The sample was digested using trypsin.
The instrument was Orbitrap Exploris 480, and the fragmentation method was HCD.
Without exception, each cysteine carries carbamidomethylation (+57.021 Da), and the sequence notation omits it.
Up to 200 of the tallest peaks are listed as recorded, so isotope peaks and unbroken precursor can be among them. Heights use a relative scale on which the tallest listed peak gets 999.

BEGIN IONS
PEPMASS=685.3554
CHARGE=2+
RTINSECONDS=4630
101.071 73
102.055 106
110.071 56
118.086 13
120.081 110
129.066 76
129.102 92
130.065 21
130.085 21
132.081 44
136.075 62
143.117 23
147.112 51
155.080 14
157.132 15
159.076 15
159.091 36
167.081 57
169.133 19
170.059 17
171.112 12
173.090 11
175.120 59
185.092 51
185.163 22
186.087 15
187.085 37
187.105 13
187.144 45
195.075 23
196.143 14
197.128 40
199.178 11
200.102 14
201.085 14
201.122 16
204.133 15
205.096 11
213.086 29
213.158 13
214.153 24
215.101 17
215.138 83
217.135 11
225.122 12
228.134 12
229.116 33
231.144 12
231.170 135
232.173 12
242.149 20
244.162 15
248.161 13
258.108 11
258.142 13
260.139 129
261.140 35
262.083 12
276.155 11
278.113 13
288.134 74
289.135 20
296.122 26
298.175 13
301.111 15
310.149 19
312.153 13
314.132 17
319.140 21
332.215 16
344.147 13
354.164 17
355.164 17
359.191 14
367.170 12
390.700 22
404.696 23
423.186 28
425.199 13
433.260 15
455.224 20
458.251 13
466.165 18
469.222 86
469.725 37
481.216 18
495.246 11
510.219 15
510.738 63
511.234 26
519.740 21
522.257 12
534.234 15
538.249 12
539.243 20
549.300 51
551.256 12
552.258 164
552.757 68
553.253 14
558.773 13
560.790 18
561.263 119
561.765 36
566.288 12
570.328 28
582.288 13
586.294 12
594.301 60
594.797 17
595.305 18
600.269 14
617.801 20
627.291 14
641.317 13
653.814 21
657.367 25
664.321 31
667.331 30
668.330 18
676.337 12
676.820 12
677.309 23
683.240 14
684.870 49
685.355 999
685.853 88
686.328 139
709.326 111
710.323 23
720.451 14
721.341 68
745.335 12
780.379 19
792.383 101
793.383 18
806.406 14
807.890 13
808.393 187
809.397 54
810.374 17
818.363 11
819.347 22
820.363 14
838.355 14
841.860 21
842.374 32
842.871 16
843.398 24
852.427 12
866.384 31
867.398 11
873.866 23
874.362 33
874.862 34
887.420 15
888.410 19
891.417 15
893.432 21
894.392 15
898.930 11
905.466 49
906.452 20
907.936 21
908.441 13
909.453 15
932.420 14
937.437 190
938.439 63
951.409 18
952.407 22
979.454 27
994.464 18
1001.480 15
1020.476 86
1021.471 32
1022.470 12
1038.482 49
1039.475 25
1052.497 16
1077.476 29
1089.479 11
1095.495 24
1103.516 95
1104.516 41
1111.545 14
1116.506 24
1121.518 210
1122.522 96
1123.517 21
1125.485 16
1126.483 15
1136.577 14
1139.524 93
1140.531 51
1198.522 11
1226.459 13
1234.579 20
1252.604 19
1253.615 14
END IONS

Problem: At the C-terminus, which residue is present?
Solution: That is valine (V).

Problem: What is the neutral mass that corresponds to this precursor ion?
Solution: The m/z less the proton mass (1.00728), all multiplied by 2, is 1368.696 Da.

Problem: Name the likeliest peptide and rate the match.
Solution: ATHGNIDVETTLV
P(correct): 99%

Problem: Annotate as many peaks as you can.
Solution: b11-H2O at 1121.518 | b9 at 937.437 | b8 at 808.393 | y2 at 231.170 | b11-H2O++ at 561.263 | b7 at 709.326 | immonium E at 102.055 | b11-H2O 13C at 1122.522 | b11 at 1139.524 | b10-H2O at 1020.476 | b9++ at 469.222 | b10-H2O++ at 510.738 | b9 13C at 938.439 | b6 at 594.301 | immonium H at 110.071 | b8 13C at 809.397 | b11 13C at 1140.531 | b10 at 1038.482 | b9++ 13C at 469.725 | b11-H2O++ 13C at 561.765 | b10-H2O 13C at 1021.471 | b10-NH3++ at 511.234 | b8++ at 404.696 | b11-H2O 13C2 at 1123.517 | b10++ at 519.740 | b12-H2O++ at 617.801 | b12-H2O at 1234.579 | b12 at 1252.604 | b3 at 310.149 | b5 at 481.216 | b6 13C at 595.305 | b7++ at 355.164 | y3 at 332.215 | y4 at 433.260 | b12 13C at 1253.615 | b2-H2O at 155.080 | y12-NH3++ at 641.317 | y1 at 118.086 | y2-H2O at 213.158 | internal DVE at 344.147 | b10-H2O 13C2 at 1022.470 | b4 at 367.170 | y2 13C at 232.173 | parent-H2O++ at 676.337 | b2 at 173.090
Probably mixed in: FGNM[Oxidation]LAGDGPFTK (2+), giving y1 at 147.112 | b2 at 205.096 | y2 at 248.161 | b3 at 319.140 | y5 at 549.300 | y8 at 792.383 | y9 at 905.466